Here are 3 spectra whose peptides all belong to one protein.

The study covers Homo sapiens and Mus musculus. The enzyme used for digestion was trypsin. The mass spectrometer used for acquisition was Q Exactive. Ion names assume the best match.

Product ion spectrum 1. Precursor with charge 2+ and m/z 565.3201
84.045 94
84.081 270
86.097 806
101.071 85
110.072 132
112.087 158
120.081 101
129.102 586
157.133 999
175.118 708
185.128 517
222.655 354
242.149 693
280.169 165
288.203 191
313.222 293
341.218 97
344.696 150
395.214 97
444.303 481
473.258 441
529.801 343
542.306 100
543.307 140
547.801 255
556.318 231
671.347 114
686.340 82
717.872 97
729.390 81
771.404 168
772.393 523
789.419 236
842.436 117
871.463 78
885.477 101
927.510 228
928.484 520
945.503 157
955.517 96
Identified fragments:
84.045 → Imm-E-18
86.097 → Imm-L/I
112.087 → Imm-R-17
157.133 → a2
175.118 → y1
185.128 → b2
242.149 → b3
288.203 → y2
313.222 → a4
341.218 → b4
395.214 → y6(2+)
444.303 → y3
473.258 → y8(2+)
529.801 → y9(2+)
542.306 → y4-17
556.318 → parent-18(2+)
671.347 → y5-17
686.340 → b7
771.404 → y6-18
772.393 → y6-17
789.419 → y6
842.436 → b8
871.463 → y7-17
928.484 → y8-17
945.503 → y8
955.517 → b9
Match: ALGVTEDRLR, confident

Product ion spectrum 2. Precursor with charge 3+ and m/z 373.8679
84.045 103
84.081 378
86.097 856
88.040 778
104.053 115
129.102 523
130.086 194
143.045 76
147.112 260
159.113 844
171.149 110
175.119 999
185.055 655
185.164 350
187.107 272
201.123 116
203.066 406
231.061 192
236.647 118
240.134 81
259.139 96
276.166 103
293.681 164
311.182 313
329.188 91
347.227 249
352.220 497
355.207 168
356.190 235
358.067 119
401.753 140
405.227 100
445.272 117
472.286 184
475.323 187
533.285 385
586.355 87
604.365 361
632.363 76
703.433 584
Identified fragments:
84.045 → Imm-E-18
84.081 → Imm-K-17
86.097 → Imm-L/I
88.040 → a1
129.102 → y1-18
130.086 → y1-17
147.112 → y1
159.113 → int. SV-28
187.107 → int. SV
201.123 → int. SL
203.066 → a2
231.061 → b2
293.681 → y5-18(2+)
347.227 → y3
352.220 → y6(2+)
401.753 → y7(2+)
445.272 → y8(2+)
475.323 → y4
586.355 → y5-18
604.365 → y5
703.433 → y6
Match: DDSVVEKSLK, confident

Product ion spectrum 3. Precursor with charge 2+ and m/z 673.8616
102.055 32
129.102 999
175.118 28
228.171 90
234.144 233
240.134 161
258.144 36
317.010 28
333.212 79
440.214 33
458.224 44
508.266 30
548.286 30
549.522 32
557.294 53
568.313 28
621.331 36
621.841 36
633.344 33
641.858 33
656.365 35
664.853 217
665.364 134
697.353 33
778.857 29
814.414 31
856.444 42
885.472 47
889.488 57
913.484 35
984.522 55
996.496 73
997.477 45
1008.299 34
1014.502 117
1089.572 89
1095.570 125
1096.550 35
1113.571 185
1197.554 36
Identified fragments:
102.055 → a1
228.171 → int. VK
234.144 → y2
240.134 → b2-18
258.144 → b2
333.212 → y3
440.214 → b4-18
458.224 → b4
548.286 → b10-18(2+)
557.294 → b10(2+)
568.313 → b5-18
621.331 → b11(2+)
664.853 → parent-18(2+)
697.353 → b6-18
885.472 → b8
889.488 → y8
996.496 → b9-18
997.477 → b9-17
1014.502 → b9
1089.572 → y10
1095.570 → b10-18
1096.550 → b10-17
1113.571 → b10
Match: EKAEKEVAEVKS, confident

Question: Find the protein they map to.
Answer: Mitochondrial proton/calcium exchanger protein (LETM1, O95202, Homo sapiens).

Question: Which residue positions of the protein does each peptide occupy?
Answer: DDSVVEKSLK (116-125), ALGVTEDRLR (386-395), EKAEKEVAEVKS (728-739).

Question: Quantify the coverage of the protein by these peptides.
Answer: 32 of the 739 residues, or 4%.